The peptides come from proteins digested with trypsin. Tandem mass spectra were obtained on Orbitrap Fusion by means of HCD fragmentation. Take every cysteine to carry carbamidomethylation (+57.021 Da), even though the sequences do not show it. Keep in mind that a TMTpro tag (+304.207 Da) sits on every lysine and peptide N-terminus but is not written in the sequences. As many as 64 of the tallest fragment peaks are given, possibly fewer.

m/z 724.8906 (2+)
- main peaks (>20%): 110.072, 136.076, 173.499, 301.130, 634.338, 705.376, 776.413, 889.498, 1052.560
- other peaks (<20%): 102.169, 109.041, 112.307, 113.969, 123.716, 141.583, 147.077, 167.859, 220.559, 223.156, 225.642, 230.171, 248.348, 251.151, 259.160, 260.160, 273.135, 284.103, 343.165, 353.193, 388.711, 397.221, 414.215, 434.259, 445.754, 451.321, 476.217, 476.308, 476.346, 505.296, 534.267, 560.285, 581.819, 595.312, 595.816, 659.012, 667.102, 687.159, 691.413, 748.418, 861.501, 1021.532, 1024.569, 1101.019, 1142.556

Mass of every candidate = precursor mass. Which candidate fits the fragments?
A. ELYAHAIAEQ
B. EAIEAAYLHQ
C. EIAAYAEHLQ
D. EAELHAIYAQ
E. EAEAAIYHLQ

E - EAEAAIYHLQ. Matched fragment ions of the b and y series: 2 for A, 7 for B, 6 for C, 4 for D and 12 for E.

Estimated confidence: 99%
Explained peaks:
m/z 110.072: imm(H)
m/z 136.076: imm(Y)
m/z 147.077: y1
m/z 223.156: internal HL-CO
m/z 251.151: internal HL
m/z 260.160: y2
m/z 273.135: internal YH-CO
m/z 301.130: internal YH
m/z 343.165: internal AEAA
m/z 397.221: y3
m/z 414.215: internal IYH
m/z 434.259: b1
m/z 505.296: b2
m/z 560.285: y4
m/z 595.312: b8^2
m/z 634.338: b3
m/z 705.376: b4
m/z 748.418: a5
m/z 776.413: b5
m/z 861.501: a6
m/z 889.498: b6
m/z 1024.569: a7
m/z 1052.560: b7